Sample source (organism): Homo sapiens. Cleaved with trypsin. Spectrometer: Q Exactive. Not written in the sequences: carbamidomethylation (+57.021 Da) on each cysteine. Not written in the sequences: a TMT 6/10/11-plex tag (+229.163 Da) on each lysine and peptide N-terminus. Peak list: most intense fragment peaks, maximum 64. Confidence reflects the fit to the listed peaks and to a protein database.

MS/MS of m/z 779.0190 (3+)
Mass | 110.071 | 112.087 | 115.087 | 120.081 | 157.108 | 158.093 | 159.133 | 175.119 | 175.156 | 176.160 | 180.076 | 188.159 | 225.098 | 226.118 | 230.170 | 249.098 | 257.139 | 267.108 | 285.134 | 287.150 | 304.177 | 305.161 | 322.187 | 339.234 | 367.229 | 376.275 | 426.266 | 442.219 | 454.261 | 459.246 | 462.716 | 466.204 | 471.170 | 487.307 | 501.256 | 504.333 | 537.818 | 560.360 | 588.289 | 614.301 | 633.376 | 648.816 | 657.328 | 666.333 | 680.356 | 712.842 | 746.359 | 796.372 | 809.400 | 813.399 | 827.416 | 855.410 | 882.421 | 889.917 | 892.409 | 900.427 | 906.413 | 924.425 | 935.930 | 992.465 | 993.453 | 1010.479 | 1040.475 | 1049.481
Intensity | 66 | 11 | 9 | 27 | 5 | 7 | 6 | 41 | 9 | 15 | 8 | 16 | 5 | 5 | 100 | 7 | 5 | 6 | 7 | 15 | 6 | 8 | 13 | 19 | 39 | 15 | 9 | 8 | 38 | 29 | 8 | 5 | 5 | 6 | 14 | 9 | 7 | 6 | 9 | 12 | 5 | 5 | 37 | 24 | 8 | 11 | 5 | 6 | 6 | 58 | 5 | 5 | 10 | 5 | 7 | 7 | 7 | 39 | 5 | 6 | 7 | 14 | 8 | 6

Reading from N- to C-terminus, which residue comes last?
Arginine [R].

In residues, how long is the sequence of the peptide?
The peptide is 16 residues long.

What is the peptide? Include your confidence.
HSPEEDFRQS[Phospho]PQEHFR
Confidence: firm

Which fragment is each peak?
110.071 [Imm-H], 112.087 [Imm-R-NH3], 120.081 [Imm-F], 157.108 [y1-H2O+], 158.093 [y1-NH3+], 175.119 [y1+], 226.118 [internal PQ], 230.170 [whole tag], 249.098 [internal EH-H2O], 257.139 [internal HF-CO], 267.108 [internal EH], 285.134 [internal HF], 304.177 [y2-H2O+], 305.161 [y2-NH3+], 322.187 [y2+], 339.234 [a1+], 367.229 [b1+], 426.266 [a2+], 442.219 [y3-NH3+], 454.261 [b2+], 459.246 [y3+], 462.716 [b6++], 471.170 [internal PEED], 588.289 [y4+], 614.301 [b8++], 657.328 [y10-H3PO4++], 680.356 [b4+], 712.842 [b10-H3PO4++], 746.359 [parent-H3PO4+++], 796.372 [y6-NH3+], 809.400 [b5+], 813.399 [y6+], 882.421 [y7-H3PO4+], 889.917 [b13-H3PO4++], 892.409 [y14-H3PO4++], 906.413 [b6-H2O+], 924.425 [b6+], 935.930 [y15-H3PO4++], 1010.479 [y8-H3PO4+]

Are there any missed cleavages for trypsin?
Yes, 1; the enzyme did not cut after R8.